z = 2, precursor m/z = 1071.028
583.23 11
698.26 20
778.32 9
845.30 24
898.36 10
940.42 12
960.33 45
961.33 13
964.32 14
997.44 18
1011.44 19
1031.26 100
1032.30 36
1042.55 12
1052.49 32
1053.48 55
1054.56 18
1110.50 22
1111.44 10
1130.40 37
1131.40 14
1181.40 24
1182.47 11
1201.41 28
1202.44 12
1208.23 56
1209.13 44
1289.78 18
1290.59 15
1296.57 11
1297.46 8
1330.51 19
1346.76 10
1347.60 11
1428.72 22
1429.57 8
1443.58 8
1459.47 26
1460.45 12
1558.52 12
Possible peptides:
1. ILLDQVEEAVADFDEC(+57.02)IR(+6.02)	secure
Mods: carbamidomethylation on C16 and a heavy SILAC label on R18
Monoisotopic mass: 2140.0454 Da
Bonds covered: 8 of 17
Protein's organism: Homo sapiens
Annotated peaks: 583.23 y4 or b5, 698.26 y5, 845.30 y6, 940.42 b8, 960.33 y7, 961.33 y7 M+1, 1011.44 b9, 1031.26 y8, 1032.30 y8 M+1, 1110.50 b10, 1111.44 b10 M+1, 1130.40 y9, 1131.40 y9 M+1, 1201.41 y10, 1202.44 y10 M+1, 1296.57 b12, 1297.46 b12 M+1, 1330.51 y11, 1443.58 b13, 1459.47 y12, 1460.45 y12 M+1

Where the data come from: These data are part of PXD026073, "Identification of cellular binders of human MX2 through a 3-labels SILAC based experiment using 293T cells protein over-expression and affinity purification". The biological source of the sample is Homo sapiens. SILAC-labelled 293T cells transfected with tagged constructs; streptavidin affinity purification; pooled samples on SDS-PAGE, in-gel trypsin digestion; nanoLC C18 reversed phase, Orbitrap Velos Pro, data-dependent Top20 CID. Experimental condition: strain: 293T; material: cell lysate; extract: streptavidin affinity purification. Digested with trypsin. Acquisition instrument: LTQ Orbitrap Velos. Fragments were measured at unit resolution, so match them within 0.5 m/z.